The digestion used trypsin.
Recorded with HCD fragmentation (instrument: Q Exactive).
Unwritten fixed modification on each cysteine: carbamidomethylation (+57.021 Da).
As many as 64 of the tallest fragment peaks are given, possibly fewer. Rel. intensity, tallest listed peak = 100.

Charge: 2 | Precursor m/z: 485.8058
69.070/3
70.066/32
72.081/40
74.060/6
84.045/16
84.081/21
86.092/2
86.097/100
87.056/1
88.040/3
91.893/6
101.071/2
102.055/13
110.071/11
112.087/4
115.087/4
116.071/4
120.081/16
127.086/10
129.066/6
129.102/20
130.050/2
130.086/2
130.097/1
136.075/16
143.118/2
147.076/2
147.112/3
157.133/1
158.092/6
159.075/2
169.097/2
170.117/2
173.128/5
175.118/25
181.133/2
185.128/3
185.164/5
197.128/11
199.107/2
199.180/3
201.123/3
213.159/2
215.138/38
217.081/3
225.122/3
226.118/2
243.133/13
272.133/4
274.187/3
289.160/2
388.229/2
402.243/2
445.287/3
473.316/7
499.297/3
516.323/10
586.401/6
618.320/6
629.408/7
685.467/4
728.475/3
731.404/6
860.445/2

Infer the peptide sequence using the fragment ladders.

For precursor m/z 485.8058 and charge 2+: neutral mass 969.597 Da.

Series: y; read from: C-terminus; start: water plus a proton (19.018):
y1 175.118: +156.100 = R
y2 274.187: +99.069 = V
y3 445.287: +171.100 = K(+43.01)
y4 516.323: +71.036 = A
y5 629.408: +113.085 = L/I
y6 728.475: +99.067 = V
From the last y ion to the intact peptide (MH+): 242.13 = maybe E + L/I, or K + N; order not shown

Sequence with mass gaps: (242.13 Da)VLAK[+43.0058]VR. Each L may be isoleucine.

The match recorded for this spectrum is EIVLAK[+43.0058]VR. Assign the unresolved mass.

- EI: calculated 242.127, observed 242.13
Calculated mass 969.597 Da; observed 969.597 Da.

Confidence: 90%
Ion assignments: 72.081 (V immonium); 84.045 (E-H2O immonium); 86.097 (L/I immonium); 102.055 (a1); 112.087 (R-NH3 immonium); 157.133 (internal-LA-CO); 158.092 (y1-NH3); 175.118 (y1); 185.128 (internal-LA); 185.164 (internal-IV-CO); 213.159 (internal-IV); 215.138 (a2); 225.122 (b2-H2O); 243.133 (b2); 274.187 (y2); 445.287 (y3); 499.297 (y4-NH3); 516.323 (y4); 629.408 (y5); 728.475 (y6)